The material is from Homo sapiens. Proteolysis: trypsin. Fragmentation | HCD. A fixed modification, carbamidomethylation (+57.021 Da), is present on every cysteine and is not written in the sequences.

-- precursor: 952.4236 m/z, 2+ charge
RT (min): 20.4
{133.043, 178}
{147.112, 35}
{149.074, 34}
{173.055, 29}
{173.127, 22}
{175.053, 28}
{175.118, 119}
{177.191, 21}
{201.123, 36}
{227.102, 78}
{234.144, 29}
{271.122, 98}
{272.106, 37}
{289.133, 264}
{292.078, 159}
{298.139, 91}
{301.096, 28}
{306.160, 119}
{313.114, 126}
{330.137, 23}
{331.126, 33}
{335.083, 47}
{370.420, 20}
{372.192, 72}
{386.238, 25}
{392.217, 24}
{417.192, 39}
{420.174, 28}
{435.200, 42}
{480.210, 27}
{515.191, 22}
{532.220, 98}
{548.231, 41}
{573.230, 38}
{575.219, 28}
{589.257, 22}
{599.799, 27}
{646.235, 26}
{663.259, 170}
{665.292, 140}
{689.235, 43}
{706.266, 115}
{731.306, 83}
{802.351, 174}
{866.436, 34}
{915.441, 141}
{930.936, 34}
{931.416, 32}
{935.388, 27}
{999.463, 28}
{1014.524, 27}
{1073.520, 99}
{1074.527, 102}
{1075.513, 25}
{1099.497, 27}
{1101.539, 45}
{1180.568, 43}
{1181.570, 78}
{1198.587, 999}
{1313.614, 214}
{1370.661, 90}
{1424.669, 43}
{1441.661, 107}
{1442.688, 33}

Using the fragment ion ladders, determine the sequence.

Taking the precursor at m/z 952.4236 with its charge of 2+, we get a neutral mass of 1902.833 Da.

Series: y; read from: C-terminus; start: water plus a proton (19.018):
y1 175.118: +156.100 = R
y2 306.160: +131.042 = M
y3 435.200: +129.040 = E
y5 665.292: +230.092 = a gap, perhaps E + T, or M + V
y6 802.351: +137.059 = H
y7 915.441: +113.090 = L/I
y? 1101.539: +186.098 = a gap, perhaps W, or S + V
y? 1198.587: +97.048 = P
y? 1313.614: +115.027 = D
y? 1441.661: +128.047 = Q
Taking the last y ion from MH+ leaves 462.18 = a stretch of undetermined residues

Reading from the N-terminal end, the b series starts at a proton (1.007):
b? 175.053: +174.046 = perhaps S + S
b? 335.083: +160.030 = C(+57.02)
b? 706.266: +371.183 = a stretch of undetermined residues

Given the precursor mass, the b ion at 335.083 and the y ion at 1441.661 break bonds that are 128.10 apart: K

That gives {174.046}CKQDP{186.098}LH{230.092}EMR; these steps do not settle the rest. I and L are not distinguished.

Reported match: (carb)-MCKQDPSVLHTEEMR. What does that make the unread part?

- (carb)-M: calculated 174.046, observed 174.046
- SV: calculated 186.100, observed 186.098
- TE: calculated 230.090, observed 230.092
Peptide mass: 1902.839 Da (calculated).

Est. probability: 99%
What each peak is: 175.12 y1; 306.16 y2; 435.20 y3; 665.29 y5; 802.35 y6; 915.44 y7; 1101.54 y9; 1198.59 y10; 599.80 y10++; 1313.61 y11; 1441.66 y12; 175.05 b1; 335.08 b2; 706.27 b5; 289.13 y2-NH3; 417.19 y3-H2O; 1180.57 y10-H2O; 1181.57 y10-NH3; 573.23 b4-H2O; 689.24 b5-NH3; 532.22 int. CKQD; 133.04 Imm-C(cam)